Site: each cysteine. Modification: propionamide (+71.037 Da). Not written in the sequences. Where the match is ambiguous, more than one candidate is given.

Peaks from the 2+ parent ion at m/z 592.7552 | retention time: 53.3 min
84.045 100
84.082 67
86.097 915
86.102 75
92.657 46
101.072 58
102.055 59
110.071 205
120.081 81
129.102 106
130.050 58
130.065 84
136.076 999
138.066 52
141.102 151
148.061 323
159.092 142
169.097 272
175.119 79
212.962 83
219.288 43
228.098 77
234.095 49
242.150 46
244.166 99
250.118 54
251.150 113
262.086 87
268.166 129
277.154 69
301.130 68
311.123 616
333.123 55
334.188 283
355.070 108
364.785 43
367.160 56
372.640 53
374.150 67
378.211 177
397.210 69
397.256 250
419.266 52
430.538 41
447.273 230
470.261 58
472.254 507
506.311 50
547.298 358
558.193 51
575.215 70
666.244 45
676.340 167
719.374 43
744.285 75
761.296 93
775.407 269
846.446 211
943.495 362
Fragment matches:
- 148.061: y1 +E
- 311.123: y2 +Y
- 262.086: b2 +SC
- 333.123: b3 +A
- 575.215: b5 +QN
- 761.296: b6 +W
- 130.050: y1-18
- 558.193: b5-17
- 744.285: b6-17
- 234.095: a2
- 374.150: CAQ internal
- 84.045: E-18 immonium
- 86.097: L/I immonium
- 101.072: Q immonium
- 102.055: E immonium
- 136.076: Y immonium
- 159.092: W immonium
What it could be:
1. SCAQNWIYE (0.99)
Backbone bonds with an ion: 6 of 8
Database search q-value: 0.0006
Residues whose order the peaks leave open: S1-C2, Q4-N5
Likely interfering peptide: GALPAVEPFQR/2 at m/z 592.82, with y1 175.119, b3 242.150, y4 547.298, y5 676.340, y6 775.407, y7 846.446, y8 943.495

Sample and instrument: The sample was sourced from Bos taurus. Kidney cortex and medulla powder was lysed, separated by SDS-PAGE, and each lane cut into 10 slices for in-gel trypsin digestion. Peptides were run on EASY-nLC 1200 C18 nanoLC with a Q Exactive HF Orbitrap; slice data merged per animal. The protease used was trypsin. Instrument used: Q Exactive HF.